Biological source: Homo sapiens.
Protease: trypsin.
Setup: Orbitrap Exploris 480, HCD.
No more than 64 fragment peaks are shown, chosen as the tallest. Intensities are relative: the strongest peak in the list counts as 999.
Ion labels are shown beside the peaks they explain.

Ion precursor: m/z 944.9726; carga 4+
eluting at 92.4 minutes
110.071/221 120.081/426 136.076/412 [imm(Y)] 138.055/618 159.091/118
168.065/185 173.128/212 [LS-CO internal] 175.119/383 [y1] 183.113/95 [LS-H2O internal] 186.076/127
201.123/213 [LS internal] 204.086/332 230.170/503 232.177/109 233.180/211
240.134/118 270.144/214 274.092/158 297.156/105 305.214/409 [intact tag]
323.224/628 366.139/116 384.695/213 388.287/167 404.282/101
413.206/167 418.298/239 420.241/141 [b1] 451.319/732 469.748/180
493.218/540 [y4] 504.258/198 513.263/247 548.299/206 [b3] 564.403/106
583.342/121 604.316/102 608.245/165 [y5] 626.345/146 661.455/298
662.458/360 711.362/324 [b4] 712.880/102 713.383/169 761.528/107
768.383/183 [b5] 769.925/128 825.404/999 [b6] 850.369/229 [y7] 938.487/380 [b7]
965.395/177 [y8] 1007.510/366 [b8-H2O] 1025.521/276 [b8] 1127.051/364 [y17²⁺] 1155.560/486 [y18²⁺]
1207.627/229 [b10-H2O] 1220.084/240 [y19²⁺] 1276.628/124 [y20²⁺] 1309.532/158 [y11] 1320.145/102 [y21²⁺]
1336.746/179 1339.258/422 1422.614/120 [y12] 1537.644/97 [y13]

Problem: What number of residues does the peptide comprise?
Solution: Residues: 30.

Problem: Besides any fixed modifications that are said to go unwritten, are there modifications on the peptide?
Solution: Yes, it carries a TMTpro tag on the N-terminus, a TMTpro tag on K16 and carbamidomethylation on C29.

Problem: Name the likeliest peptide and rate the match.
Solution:
1) [TMTpro]-DAGYGGLSLSIEGPSK[TMTpro]VDINTEDLEDGTC[Carbamidomethyl]R (confidence 0.99)

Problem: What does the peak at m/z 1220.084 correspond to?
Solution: The annotation at m/z 1220.084 is y19²⁺, which stands for the last 19 residues (EGPSKVDINTEDLEDGTCR), charge 2+.

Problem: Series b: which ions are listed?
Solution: b1, b3, b4, b5, b6, b7 and b8.

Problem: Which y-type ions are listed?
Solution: y1, y4, y5, y7, y8, y11, y12, y13, y17, y18, y19, y20 and y21.